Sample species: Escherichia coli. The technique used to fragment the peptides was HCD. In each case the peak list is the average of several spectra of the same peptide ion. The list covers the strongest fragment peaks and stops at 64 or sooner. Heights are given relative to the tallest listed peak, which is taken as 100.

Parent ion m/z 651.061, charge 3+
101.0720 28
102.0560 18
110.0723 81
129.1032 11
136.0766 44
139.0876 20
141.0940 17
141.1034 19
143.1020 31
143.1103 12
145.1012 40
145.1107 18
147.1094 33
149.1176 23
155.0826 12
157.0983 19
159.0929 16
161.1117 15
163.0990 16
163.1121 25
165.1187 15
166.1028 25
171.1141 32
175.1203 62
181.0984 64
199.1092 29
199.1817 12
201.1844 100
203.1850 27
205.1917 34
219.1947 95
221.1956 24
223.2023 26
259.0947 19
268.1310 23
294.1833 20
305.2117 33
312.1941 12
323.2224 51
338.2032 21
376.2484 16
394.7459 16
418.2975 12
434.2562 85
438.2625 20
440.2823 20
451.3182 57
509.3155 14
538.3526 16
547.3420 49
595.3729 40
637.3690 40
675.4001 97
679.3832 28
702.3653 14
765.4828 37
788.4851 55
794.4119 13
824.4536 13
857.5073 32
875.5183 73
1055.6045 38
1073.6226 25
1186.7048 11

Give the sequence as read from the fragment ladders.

Precursor m/z 651.061 at 3+ works out to 1950.161 Da neutral mass.

y-ion ladder, read starting at the C-terminus, from H2O plus a proton (19.018):
y1 451.3182: +432.3004 = K(+304.21)
y2 538.3526: +87.0344 = S
y3 595.3729: +57.0203 = G
y5 765.4828: +170.1099 = a gap that fits A + V, or G + L/I (order open)
Going from the last y ion to the whole peptide (MH+): 1185.69 = unidentified residues

b-ion series, N-terminus onward, starting at 1.007 (a proton):
b1 434.2562: +433.2489 = E with the terminal +304.21
b2 547.3420: +113.0858 = L/I
b3 675.4001: +128.0581 = Q
b4 788.4851: +113.0850 = L/I
b5 875.5183: +87.0332 = S
b7 1073.6226: +198.1043 = a gap that fits P + T (order open)
b8 1186.7048: +113.0822 = L/I

Reading, N- to C-terminus: [+304.2054]-ELQLS<gap 198.1043>L<gap 170.1099>GSK[+304.2054] (unresolved stretches are given as masses). L stands for leucine or isoleucine, which have the same mass.

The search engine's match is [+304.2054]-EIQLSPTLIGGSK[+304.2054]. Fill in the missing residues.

198.1043 = PT (calculated 198.100)
170.1099 = IG (calculated 170.106)
Total: 1950.161 Da calculated, 1950.161 Da from the precursor.

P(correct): 99%
Peak labels: 451.3182 y1 | 538.3526 y2 | 595.3729 y3 | 765.4828 y5 | 434.2562 b1 | 547.3420 b2 | 675.4001 b3 | 788.4851 b4 | 875.5183 b5 | 1073.6226 b7 | 1186.7048 b8 | 857.5073 b5-H2O | 1055.6045 b7-H2O | 294.1833 PTL-H2O internal | 312.1941 PTL internal | 101.0720 imm(Q) | 102.0560 imm(E) | 305.2117 tag ion